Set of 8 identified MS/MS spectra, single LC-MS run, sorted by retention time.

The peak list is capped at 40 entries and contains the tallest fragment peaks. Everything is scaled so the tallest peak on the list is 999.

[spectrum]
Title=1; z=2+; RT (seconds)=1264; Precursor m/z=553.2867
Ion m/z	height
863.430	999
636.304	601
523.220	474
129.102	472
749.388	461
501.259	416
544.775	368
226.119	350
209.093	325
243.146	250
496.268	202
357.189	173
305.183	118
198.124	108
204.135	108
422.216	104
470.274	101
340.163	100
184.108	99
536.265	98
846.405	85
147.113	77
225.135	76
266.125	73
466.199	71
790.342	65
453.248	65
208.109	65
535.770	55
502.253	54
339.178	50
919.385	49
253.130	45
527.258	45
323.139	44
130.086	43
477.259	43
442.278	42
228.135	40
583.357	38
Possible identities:
1. NKNILGC[+58.0055]TGK (90%)
Protein match: 3 beta-hydroxysteroid dehydrogenase/Delta 5-->4-isomerase type 6 (Hsd3b6, O35469)
Labelled peaks: {"863.430": "y8", "636.304": "y6", "523.220": "y5", "129.102": "y1-H2O", "749.388": "y7", "544.775": "precursor-NH3++", "226.119": "b2-NH3", "243.146": "b2", "496.268": "y9++", "357.189": "b3", "305.183": "y3", "204.135": "y2", "470.274": "b4", "340.163": "b3-NH3", "846.405": "y8-NH3", "147.113": "y1", "225.135": "b2-H2O", "466.199": "y4", "453.248": "b4-NH3", "339.178": "b3-H2O", "130.086": "y1-NH3", "442.278": "a4", "228.135": "int(NI)", "583.357": "b5"}

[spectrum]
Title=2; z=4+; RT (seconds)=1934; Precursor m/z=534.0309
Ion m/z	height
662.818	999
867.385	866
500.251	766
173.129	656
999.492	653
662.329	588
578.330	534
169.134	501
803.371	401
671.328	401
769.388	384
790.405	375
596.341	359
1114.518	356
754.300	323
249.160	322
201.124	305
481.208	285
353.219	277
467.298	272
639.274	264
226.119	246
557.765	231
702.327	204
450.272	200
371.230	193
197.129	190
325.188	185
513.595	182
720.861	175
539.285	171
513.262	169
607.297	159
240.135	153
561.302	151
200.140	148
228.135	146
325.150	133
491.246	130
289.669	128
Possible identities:
1. EKLPQPVQVDPVTHC[+58.0055]KEK (90%)
Protein match: Integrin beta-1 (Itgb1, P09055)
Labelled peaks: {"662.818": "y11-NH3++", "500.251": "y8++", "173.129": "int(VT-CO)", "999.492": "y8", "662.329": "y11-H2O++", "578.330": "b5-H2O", "169.134": "int(PV-CO)", "803.371": "y6", "671.328": "y11++", "769.388": "y13++", "596.341": "b5", "1114.518": "y9", "201.124": "int(VT)", "353.219": "b3-H2O", "467.298": "int(KLPQ)", "226.119": "int(PQ)", "557.765": "y9++", "702.327": "y5", "450.272": "b4-H2O", "371.230": "b3", "197.129": "int(PV)", "325.188": "int(QPV)", "513.595": "y13+++ isotope", "720.861": "y12++", "539.285": "int(PVQVD)", "513.262": "y13+++", "607.297": "y10++", "240.135": "b2-H2O", "200.140": "int(VQ-CO)", "228.135": "int(VQ)", "491.246": "y8-H2O++", "289.669": "b5-H2O++"}

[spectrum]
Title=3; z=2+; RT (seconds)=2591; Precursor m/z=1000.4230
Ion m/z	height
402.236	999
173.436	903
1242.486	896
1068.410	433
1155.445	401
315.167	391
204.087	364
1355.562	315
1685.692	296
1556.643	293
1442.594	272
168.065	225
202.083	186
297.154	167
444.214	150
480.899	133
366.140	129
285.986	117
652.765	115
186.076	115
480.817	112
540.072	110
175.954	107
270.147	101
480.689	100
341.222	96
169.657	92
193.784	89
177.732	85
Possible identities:
1. NSIENSLSSSDC[+58.0055]TSDPASK (90%)
Protein match: Prominin-1 (Prom1, O54990)
Labelled peaks: {"402.236": "y4", "1242.486": "y12", "1068.410": "y10", "1155.445": "y11", "315.167": "b3", "1355.562": "y13", "1685.692": "y16", "1556.643": "y15", "1442.594": "y14", "202.083": "b2", "297.154": "b3-H2O", "444.214": "b4"}

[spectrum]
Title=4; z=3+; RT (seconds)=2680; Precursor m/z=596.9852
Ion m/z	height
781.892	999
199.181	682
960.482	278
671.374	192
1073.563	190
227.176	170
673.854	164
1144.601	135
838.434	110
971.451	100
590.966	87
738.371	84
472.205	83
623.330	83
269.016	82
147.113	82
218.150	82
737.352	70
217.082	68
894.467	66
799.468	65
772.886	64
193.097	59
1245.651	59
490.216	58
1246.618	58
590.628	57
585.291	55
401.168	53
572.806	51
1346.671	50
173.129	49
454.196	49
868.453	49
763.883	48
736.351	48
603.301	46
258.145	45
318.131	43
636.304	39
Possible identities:
1. LISETTAIC[+58.0055]KPEQVAK (90%)
Protein match: 3-ketodihydrosphingosine reductase (Kdsr, Q6GV12)
Labelled peaks: {"781.892": "y14++", "199.181": "a2", "960.482": "y8", "671.374": "y6", "1073.563": "y9", "227.176": "b2", "673.854": "y12++", "1144.601": "y10", "838.434": "y15++", "738.371": "y13++", "623.330": "y11++", "147.113": "y1", "218.150": "y2", "217.082": "int(SE)", "799.468": "y7", "772.886": "y14-H2O++", "1245.651": "y11", "572.806": "y10++", "318.131": "int(SET)"}

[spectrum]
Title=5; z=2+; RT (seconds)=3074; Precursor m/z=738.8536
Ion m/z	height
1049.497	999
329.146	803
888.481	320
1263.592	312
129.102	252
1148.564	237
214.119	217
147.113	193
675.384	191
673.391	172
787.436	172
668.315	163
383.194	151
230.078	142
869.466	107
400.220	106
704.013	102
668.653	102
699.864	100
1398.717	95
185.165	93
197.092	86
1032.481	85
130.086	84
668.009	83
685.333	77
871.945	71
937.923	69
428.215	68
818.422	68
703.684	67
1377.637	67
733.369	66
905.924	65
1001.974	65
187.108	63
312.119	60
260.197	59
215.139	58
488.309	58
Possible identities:
1. VNDVC[+58.0055]TNGQDLIK (90%)
Protein match: Spectrin alpha chain, non-erythrocytic 1 (Sptan1, P16546)
Labelled peaks: {"1049.497": "y9", "329.146": "b3", "888.481": "y8", "1263.592": "y11", "129.102": "y1-H2O", "1148.564": "y10", "214.119": "b2", "147.113": "y1", "673.391": "y6", "787.436": "y7", "230.078": "int(ND)", "400.220": "a4", "197.092": "b2-NH3", "130.086": "y1-NH3", "428.215": "b4", "1377.637": "y12", "312.119": "b3-NH3", "260.197": "y2", "488.309": "y4"}

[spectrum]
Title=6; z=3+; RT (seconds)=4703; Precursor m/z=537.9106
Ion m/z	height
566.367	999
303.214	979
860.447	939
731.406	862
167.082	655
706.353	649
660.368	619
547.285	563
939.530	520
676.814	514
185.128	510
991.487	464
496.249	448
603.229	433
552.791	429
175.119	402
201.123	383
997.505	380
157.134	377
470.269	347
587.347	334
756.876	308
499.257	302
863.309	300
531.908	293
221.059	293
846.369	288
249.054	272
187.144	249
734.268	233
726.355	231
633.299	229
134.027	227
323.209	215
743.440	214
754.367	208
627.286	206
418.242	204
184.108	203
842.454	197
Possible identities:
1. QMSC[+58.0055]LMEALEDKR (90%)
Protein match: Golgi apparatus protein 1 (Glg1, Q61543)
Labelled peaks: {"303.214": "y2", "860.447": "y7", "731.406": "y6", "660.368": "y5", "547.285": "y4", "676.814": "y11++", "185.128": "int(AL)", "991.487": "y8", "496.249": "y8++", "603.229": "b5-H2O", "552.791": "y9++", "175.119": "y1", "157.134": "int(AL-CO)", "863.309": "b7-H2O", "531.908": "precursor-H2O+++", "221.059": "int(SC[+58.0055]-CO)", "249.054": "int(SC[+58.0055])", "734.268": "b6-H2O", "633.299": "y10++", "418.242": "y3"}

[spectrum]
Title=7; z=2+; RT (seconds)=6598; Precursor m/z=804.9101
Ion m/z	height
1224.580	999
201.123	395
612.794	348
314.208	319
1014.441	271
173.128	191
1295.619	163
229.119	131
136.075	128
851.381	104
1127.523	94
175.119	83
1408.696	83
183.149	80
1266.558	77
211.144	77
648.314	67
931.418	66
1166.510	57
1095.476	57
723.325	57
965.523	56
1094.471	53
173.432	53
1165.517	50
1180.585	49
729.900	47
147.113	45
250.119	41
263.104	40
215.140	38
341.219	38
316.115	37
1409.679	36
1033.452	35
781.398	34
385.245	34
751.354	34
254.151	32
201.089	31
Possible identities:
1. SILAPLYQC[+58.0055]C[+58.0055]IIR (90%)
Protein match: Glycosaminoglycan xylosylkinase (Fam20b, Q8VCS3)
Labelled peaks: {"1224.580": "y9", "201.123": "b2", "612.794": "y9++", "314.208": "b3", "1014.441": "y7", "173.128": "a2", "1295.619": "y10", "136.075": "immonium Y", "851.381": "y6", "1127.523": "y8", "175.119": "y1", "1408.696": "y11", "183.149": "int(PL-CO)", "211.144": "int(PL)", "648.314": "y10++", "723.325": "y5", "1409.679": "y11 isotope", "385.245": "b4"}

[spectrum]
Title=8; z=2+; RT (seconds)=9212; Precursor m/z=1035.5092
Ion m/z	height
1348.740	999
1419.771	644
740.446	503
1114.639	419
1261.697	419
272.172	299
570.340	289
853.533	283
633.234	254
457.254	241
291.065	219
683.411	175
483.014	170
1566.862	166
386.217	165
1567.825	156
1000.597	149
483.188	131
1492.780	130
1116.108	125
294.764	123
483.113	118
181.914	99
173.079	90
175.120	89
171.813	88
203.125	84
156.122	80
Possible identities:
1. EC[+58.0055]VNFASFNFLGLLANPR (90%)
Protein match: Serine palmitoyltransferase 1 (Sptlc1, O35704)
Labelled peaks: {"1348.740": "y12", "1419.771": "y13", "740.446": "y7", "1114.639": "y10", "1261.697": "y11", "272.172": "y2", "570.340": "y5", "853.533": "y8", "633.234": "b5-H2O", "457.254": "y4", "291.065": "b2", "683.411": "y6", "1566.862": "y14", "386.217": "y3", "1000.597": "y9", "175.120": "y1"}

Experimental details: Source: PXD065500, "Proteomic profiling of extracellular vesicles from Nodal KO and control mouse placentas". The sample under study is from Mus musculus. Experimental condition: material: placental extracellular vesicles; time: embryonic day 10.5; extract: size exclusion chromatography EVs, gel band. enzyme=trypsin. Spectrometer: Orbitrap Fusion.